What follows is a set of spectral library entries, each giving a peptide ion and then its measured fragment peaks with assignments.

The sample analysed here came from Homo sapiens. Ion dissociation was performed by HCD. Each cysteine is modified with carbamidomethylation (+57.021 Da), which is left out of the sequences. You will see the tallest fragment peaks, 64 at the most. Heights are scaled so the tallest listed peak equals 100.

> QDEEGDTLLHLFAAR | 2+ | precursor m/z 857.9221
[110.072] 7 H immonium / [120.081] 7 F immonium / [129.102] 7 / [147.112] 7 / [153.065] 5 /
[155.081] 9 / [162.573] 5 / [175.119] 12 y1 / [183.632] 5 / [199.180] 7 /
[199.881] 5 / [200.103] 10 / [202.672] 5 / [209.104] 10 / [213.043] 5 /
[213.993] 5 / [226.118] 26 / [227.170] 5 / [240.242] 5 / [241.081] 8 /
[243.724] 5 / [244.092] 10 b2 / [246.155] 7 y2 / [283.140] 8 / [284.009] 57 /
[313.023] 39 / [315.130] 7 / [317.192] 15 y3 / [337.147] 7 / [340.143] 12 /
[354.176] 10 / [357.705] 10 / [453.224] 7 / [464.258] 51 y4 / [469.045] 26 /
[487.057] 22 / [509.988] 13 / [524.269] 10 / [540.261] 8 / [557.213] 8 /
[577.343] 43 y5 / [590.895] 8 / [607.337] 8 y11^2 / [607.981] 26 / [625.989] 15 /
[653.339] 11 / [714.405] 99 y6 / [736.372] 10 y13^2 / [737.290] 8 / [746.275] 36 /
[758.246] 9 b7-NH3 / [768.419] 7 / [793.896] 8 y14^2 / [827.485] 42 y7 / [848.912] 34 precursor-H2O^2 /
[849.409] 100 precursor-NH3^2 / [888.314] 14 / [893.441] 29 / [940.568] 12 y8 / [1041.614] 42 y9 /
[1078.547] 8 / [1213.668] 40 y11 / [1241.492] 9 / [1342.707] 13 y12
Confidence in the match: almost certain

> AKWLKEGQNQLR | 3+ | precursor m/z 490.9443
[110.071] 1 / [120.081] 2 / [129.102] 100 / [136.076] 1 / [147.113] 2 /
[155.118] 3 / [159.092] 3 W immonium / [171.149] 1 / [175.119] 9 y1 / [183.113] 5 b2-NH3 /
[200.140] 23 b2 / [203.103] 2 / [218.150] 4 / [231.098] 1 / [240.134] 1 /
[242.186] 1 / [255.149] 3 / [257.063] 6 / [260.144] 2 / [272.176] 10 /
[288.202] 5 y2 / [300.171] 4 / [386.219] 3 b3 / [411.245] 1 / [416.261] 2 y3 /
[486.763] 3 y8^2 / [487.268] 3 y8^2+i / [499.303] 1 b4 / [530.306] 5 y4 / [543.306] 4 y9^2 /
[557.308] 4 internal WLKE / [636.346] 9 y10^2 / [636.847] 14 y10^2+i / [658.364] 1 y5 / [715.385] 10 y6 /
[720.361] 8 / [752.387] 3 / [808.404] 1 / [826.410] 1 y7-H2O / [828.409] 1 /
[844.427] 15 y7 / [848.453] 1 / [849.445] 1 / [937.472] 3 / [972.529] 7 y8
Confidence in the match: almost certain

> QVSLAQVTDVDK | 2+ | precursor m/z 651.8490
[101.071] 18 a1 / [110.072] 19 / [120.081] 25 / [129.103] 39 y1-H2O / [130.087] 25 y1-NH3 /
[143.118] 17 / [147.113] 40 y1 / [155.118] 9 / [157.134] 10 / [173.129] 19 internal SL-CO /
[182.130] 32 / [183.113] 47 internal SL-H2O / [185.165] 10 / [199.181] 12 / [200.103] 10 internal AQ /
[200.140] 90 a2 / [201.106] 44 / [201.124] 18 internal SL / [207.113] 8 / [210.124] 15 b2-H2O /
[211.108] 10 b2-NH3 / [221.129] 31 / [228.134] 32 b2 / [229.100] 18 / [244.166] 10 /
[249.123] 26 / [262.140] 31 y2 / [272.161] 9 internal SLA / [276.166] 9 / [286.122] 28 /
[297.155] 14 b3-H2O / [298.140] 9 b3-NH3 / [315.166] 11 b3 / [361.209] 14 y3 / [365.219] 10 /
[383.230] 14 / [393.212] 14 / [394.142] 12 / [410.238] 10 b4-H2O / [411.224] 21 b4-NH3 /
[475.261] 12 / [476.235] 17 y4 / [482.267] 25 / [553.291] 22 / [577.284] 39 y5 /
[582.295] 14 / [604.306] 17 / [625.342] 9 / [634.327] 12 / [638.836] 13 /
[642.847] 82 precursor-H2O^2 / [676.352] 34 y6 / [695.377] 16 / [705.352] 68 / [710.419] 15 /
[727.375] 23 / [786.394] 10 y7-H2O / [787.385] 22 y7-NH3 / [804.412] 30 y7 / [840.401] 9 /
[875.451] 100 y8 / [924.469] 11 / [988.526] 16 y9 / [1075.564] 82 y10
Confidence in the match: almost certain

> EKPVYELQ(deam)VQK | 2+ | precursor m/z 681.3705
[129.103] 70 y1-H2O / [130.086] 2 y1-NH3 / [139.087] 1 / [147.113] 6 y1 / [169.134] 15 internal PV-CO /
[195.113] 4 / [197.129] 10 internal PV / [221.085] 2 / [222.124] 28 / [225.043] 1 /
[228.134] 1 internal VQ / [239.096] 1 / [240.135] 100 b2-H2O / [257.162] 3 y2-H2O / [258.145] 11 b2 /
[275.172] 4 y2 / [299.062] 1 / [360.190] 2 internal PVY / [374.240] 7 y3 / [403.204] 2 /
[436.256] 6 b4-H2O / [454.266] 3 b4 / [489.234] 4 internal PVYE / [503.282] 6 y4 / [552.801] 5 y9^2 /
[599.321] 4 b5-H2O / [602.323] 4 internal PVYEL / [616.369] 9 y5 / [617.361] 1 / [672.364] 5 precursor-H2O^2 /
[672.867] 6 precursor-H2O^2+i / [731.360] 6 internal PVYELQ(deam) / [745.414] 9 y6 / [830.431] 7 / [841.446] 1 b7-H2O /
[842.462] 1 / [908.474] 26 y7 / [958.480] 2 / [959.499] 1 / [971.488] 1 /
[1007.546] 5 y8 / [1069.580] 1 / [1087.570] 4 b9 / [1103.608] 3 / [1104.596] 88 y9 /
[1197.611] 1 b10-H2O / [1215.622] 1 b10
Confidence in the match: almost certain

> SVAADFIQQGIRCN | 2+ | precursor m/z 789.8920
[115.087] 5 internal AA-CO / [120.081] 24 F immonium / [129.103] 18 / [130.086] 13 / [143.082] 6 internal AA /
[147.113] 21 / [159.113] 87 a2 / [173.129] 7 / [183.149] 7 / [187.108] 81 b2 /
[201.123] 13 / [204.134] 6 / [231.116] 7 / [240.134] 5 b3-H2O / [242.150] 8 internal IQ /
[244.092] 5 / [244.166] 5 / [258.109] 33 internal AAD / [258.145] 59 b3 / [283.238] 34 /
[293.092] 16 y2 / [311.171] 5 b4-H2O / [315.143] 6 / [329.183] 12 b4 / [334.139] 5 internal ADF /
[376.187] 6 internal DFI / [405.177] 15 internal AADF / [426.200] 27 b5-H2O / [430.174] 6 / [432.168] 6 y3-NH3 /
[444.207] 12 b5 / [447.201] 18 / [449.193] 66 y3 / [518.260] 7 / [545.264] 6 /
[562.277] 7 y4 / [563.285] 12 a6 / [573.271] 19 b6-H2O / [587.292] 7 / [591.276] 15 b6 /
[602.269] 12 y5-NH3 / [619.300] 58 y5 / [686.344] 7 b7-H2O / [704.352] 6 b7 / [722.894] 5 /
[730.334] 14 y6-NH3 / [747.356] 44 y6 / [781.889] 5 / [856.546] 16 / [858.388] 39 y7-NH3 /
[875.420] 100 y7 / [877.411] 14 / [971.475] 13 y8-NH3 / [988.498] 46 y8 / [990.498] 16 /
[1118.545] 6 y9-NH3 / [1135.567] 41 y9 / [1233.562] 7 y10-NH3 / [1250.603] 44 y10 / [1252.590] 6 /
[1286.672] 5 b12 / [1321.636] 21 y11 / [1392.650] 16 y12 / [1393.660] 19 y12+i
Confidence in the match: almost certain